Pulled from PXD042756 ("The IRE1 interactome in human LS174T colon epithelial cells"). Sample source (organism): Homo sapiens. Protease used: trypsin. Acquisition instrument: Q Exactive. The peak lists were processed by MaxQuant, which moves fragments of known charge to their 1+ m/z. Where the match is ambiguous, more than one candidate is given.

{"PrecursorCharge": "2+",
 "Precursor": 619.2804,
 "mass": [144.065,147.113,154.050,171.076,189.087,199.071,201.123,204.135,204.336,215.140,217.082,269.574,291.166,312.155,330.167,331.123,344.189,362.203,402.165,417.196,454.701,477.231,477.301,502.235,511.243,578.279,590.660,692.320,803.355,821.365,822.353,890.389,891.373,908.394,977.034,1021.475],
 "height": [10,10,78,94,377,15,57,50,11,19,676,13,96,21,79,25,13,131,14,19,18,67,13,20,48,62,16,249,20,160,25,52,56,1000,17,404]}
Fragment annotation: [(147.113, "y1"), (189.087, "a2"), (199.071, "b2-H2O"), (201.123, "internal IS"), (204.135, "y2"), (217.082, "b2"), (291.166, "y3"), (312.155, "b3-H2O"), (330.167, "b3"), (331.123, "internal SEN"), (344.189, "y4-H2O"), (362.203, "y4"), (402.165, "internal NTDA"), (417.196, "b4"), (454.701, "y9²⁺"), (477.231, "y5"), (502.235, "y10-H2O²⁺"), (511.243, "y10²⁺"), (578.279, "y6"), (692.320, "y7"), (803.355, "y8-H2O"), (821.365, "y8"), (890.389, "y9-H2O"), (891.373, "y9-NH3"), (908.394, "y9"), (1021.475, "y10")]
Likeliest peptide: SEISENTDASGK, 99%
Modifications: none | Chemical formula: C48H80N14O24 | Error: -0.6 ppm | Intensity explained: 93% | Bonds covered: 10 of 11 | Measured neutral mass: 1236.546 Da | Stretches of unproven order: S1-E2